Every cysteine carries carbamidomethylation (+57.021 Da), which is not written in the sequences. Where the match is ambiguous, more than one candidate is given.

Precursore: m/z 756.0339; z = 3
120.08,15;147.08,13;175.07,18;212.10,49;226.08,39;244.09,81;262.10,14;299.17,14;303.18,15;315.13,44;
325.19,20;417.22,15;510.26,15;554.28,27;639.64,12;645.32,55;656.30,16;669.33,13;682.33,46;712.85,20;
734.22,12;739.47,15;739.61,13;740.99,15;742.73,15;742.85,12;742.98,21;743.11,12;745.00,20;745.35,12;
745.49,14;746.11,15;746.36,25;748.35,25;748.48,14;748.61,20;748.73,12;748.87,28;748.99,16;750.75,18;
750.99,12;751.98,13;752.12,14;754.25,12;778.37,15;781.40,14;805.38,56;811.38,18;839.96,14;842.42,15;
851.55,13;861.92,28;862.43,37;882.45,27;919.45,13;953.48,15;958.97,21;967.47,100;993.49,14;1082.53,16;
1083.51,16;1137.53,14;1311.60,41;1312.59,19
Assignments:
303.18 → y2
417.22 → y3
554.28 → y4
682.33 → y5
781.40 → y6
882.45 → y7
953.48 → y8
1082.53 → y9
1311.60 → y11
656.30 → y11^2
712.85 → y12^2
748.35 → y13^2
805.38 → y14^2
861.92 → y15^2
967.47 → y17^2
175.07 → b2
262.10 → b3
842.42 → b9
958.97 → y17-NH3^2
244.09 → b3-H2O
315.13 → b4-H2O
147.08 → a2
212.10 → int. PN
299.17 → int. INA
325.19 → int. PNI
510.26 → int. PNINA
Possible identities:
- SSSAPNINAINDEATVQHNQR | 0.99
Calculated monoisotopic mass: 2265.0734 Da
Precursor error: +2.9 ppm
Explained intensity: 53%
From protein: Raf homolog serine/threonine-protein kinase (lin-45, Q07292)
Taxon: Caenorhabditis elegans
Precursor neutral mass: 2265.080 Da
Order not shown by the fragments: P5-N6, N11-D12, Q20-R21

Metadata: The analysed material came from Caenorhabditis elegans. The sample: material: embryos; treatment: heat stress (26 °C); extract: GFP-Trap immunoprecipitation. enzyme=trypsin. Acquisition details: instrument Orbitrap Exploris 480, fragmentation HCD.